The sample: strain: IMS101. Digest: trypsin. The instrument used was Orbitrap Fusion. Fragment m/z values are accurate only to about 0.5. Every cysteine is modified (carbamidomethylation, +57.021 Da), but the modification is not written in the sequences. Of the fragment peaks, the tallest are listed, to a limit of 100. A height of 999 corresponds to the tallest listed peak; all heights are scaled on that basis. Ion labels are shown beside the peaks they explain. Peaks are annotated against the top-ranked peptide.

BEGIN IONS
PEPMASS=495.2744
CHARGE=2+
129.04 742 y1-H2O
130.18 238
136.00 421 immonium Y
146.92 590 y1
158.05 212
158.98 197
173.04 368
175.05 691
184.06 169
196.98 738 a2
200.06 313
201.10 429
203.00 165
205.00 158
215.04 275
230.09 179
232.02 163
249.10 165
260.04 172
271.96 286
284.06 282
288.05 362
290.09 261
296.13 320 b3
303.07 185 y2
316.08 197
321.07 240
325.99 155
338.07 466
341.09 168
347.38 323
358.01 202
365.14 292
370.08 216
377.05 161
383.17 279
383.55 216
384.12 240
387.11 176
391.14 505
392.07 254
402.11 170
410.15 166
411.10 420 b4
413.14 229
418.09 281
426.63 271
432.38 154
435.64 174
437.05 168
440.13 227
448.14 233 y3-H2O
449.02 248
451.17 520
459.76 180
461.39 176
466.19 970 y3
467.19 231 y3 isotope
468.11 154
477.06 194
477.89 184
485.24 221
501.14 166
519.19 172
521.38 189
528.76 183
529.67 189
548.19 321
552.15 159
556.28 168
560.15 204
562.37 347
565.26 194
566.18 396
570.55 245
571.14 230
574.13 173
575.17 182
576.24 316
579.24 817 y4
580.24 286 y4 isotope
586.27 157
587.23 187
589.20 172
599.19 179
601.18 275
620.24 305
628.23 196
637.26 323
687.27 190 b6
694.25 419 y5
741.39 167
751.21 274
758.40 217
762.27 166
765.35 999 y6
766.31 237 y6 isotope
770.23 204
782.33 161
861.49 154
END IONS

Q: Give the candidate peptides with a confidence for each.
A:
#1 (pyro)-QIADIYRK (confidence 99%)

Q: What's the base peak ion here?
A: Peak at m/z 765.35, assigned y6: the last 6 residues (ADIYRK), charge 1+.